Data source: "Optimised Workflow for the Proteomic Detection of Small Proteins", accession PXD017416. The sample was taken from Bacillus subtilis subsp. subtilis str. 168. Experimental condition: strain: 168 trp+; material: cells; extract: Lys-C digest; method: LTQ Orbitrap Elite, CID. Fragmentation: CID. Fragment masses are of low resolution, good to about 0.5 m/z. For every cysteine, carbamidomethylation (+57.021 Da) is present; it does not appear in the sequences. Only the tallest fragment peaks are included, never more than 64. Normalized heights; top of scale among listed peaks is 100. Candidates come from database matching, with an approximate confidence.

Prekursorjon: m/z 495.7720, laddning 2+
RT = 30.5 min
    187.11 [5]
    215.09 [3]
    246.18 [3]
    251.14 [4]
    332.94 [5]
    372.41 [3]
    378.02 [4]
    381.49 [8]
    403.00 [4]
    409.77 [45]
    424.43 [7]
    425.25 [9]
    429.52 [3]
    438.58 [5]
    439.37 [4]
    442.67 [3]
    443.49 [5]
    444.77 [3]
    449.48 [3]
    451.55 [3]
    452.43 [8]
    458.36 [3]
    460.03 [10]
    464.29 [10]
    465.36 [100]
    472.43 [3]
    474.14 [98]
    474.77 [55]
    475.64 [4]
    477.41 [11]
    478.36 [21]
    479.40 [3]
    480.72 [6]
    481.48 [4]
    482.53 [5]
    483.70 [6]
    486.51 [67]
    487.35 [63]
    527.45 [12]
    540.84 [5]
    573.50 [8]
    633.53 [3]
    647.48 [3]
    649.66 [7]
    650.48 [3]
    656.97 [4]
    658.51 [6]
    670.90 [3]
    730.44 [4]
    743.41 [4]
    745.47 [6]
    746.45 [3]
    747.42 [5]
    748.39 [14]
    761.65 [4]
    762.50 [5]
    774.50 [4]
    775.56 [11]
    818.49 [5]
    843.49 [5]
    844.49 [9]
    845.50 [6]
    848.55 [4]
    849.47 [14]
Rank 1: [+43.0058]-EGPHPAIVK
Certainty: more likely than not, 70%
Lower-ranked matches: another sequence or form - less likely, 30%
Labelled peaks: y2 246.18, y7^2 381.49, y8^2 409.77, b4 464.29, precursor-H2O^2 486.51, y5 527.45, y6-NH3 647.48, b7 745.47, b7 M+1 746.45, y7 761.65, y8 818.49, b8 844.49, b8 M+1 845.50